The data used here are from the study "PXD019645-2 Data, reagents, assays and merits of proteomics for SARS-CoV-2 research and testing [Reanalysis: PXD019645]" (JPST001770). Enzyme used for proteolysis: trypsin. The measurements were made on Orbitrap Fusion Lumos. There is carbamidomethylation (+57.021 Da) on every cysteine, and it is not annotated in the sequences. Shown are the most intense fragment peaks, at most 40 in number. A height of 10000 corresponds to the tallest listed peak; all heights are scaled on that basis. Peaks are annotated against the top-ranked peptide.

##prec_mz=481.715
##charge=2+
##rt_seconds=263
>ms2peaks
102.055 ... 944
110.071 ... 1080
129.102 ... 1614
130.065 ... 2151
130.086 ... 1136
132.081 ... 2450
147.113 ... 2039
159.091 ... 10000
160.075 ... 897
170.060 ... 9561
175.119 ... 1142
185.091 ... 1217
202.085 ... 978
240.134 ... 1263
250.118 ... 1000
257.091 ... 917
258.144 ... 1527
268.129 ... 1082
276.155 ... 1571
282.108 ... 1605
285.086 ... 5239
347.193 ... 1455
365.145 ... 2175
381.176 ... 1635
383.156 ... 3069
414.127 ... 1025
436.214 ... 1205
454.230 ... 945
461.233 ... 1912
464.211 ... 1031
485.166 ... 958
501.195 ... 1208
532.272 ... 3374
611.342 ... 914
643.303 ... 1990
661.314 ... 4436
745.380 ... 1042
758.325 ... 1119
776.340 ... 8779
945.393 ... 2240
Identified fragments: {"imm(E)": 102.055, "y1-H2O": 129.102, "y1-NH3": 130.086, "y1": 147.113, "imm(W)": 159.091, "y2-H2O": 258.144, "y2": 276.155, "y3": 347.193, "y4": 461.233, "y5": 532.272, "y6-H2O": 643.303, "y6": 661.314, "y7-H2O": 758.325, "y7": 776.340}
Putative peptide: WDEANAEK
P(correct): 0.99
Calculated mass: 961.4141 Da
Backbone bonds with an ion: 7 of 7
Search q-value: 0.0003
Measured neutral mass: 961.415 Da